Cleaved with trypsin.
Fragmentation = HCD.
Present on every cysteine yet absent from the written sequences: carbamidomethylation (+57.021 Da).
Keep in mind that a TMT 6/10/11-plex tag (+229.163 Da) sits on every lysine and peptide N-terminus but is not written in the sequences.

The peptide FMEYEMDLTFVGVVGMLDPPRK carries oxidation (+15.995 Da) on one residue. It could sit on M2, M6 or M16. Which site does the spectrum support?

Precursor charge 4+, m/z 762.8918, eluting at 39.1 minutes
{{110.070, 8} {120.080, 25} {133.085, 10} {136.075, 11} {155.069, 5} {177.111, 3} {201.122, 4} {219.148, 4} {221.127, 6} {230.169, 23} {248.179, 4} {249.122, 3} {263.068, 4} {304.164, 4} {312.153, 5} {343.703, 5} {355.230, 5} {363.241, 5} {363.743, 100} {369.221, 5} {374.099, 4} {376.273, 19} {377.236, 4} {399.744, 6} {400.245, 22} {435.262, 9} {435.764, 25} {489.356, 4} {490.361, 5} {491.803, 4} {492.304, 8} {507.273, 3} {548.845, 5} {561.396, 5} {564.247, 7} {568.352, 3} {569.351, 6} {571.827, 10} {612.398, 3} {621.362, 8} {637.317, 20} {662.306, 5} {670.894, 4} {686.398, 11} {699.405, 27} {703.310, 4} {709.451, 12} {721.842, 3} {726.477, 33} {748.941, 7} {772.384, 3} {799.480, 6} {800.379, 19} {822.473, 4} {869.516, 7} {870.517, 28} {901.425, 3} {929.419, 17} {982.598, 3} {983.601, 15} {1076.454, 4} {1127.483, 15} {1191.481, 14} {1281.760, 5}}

Looking at b3 at 637.317, b4 at 800.379 and b5 at 929.419, the match is with M6, not with M2. y8++ at 571.827, y11++ at 699.405 and b7 at 1191.481 will fit M6 but will not fit M16. Answer: M6 (FMEYEM(ox)DLTFVGVVGMLDPPRK).

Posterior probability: 0.99
What each peak is:
mz,ion
120.080,imm. F
136.075,imm. Y
221.127,int(TF-CO)
230.169,whole tag
249.122,int(TF)
263.068,int(M(ox)D)
304.164,int(FVG)
355.230,y4-NH3++
363.743,y4++
376.273,y1
377.236,b1
571.827,y8++
612.398,y3-NH3
621.362,y9++
637.317,b3
670.894,y10++
699.405,y11++
709.451,y4-NH3
726.477,y4
748.941,y12++
772.384,a4
800.379,b4
822.473,y13++
901.425,a5
929.419,b5
1076.454,b6
1127.483,b7-CH4SO
1191.481,b7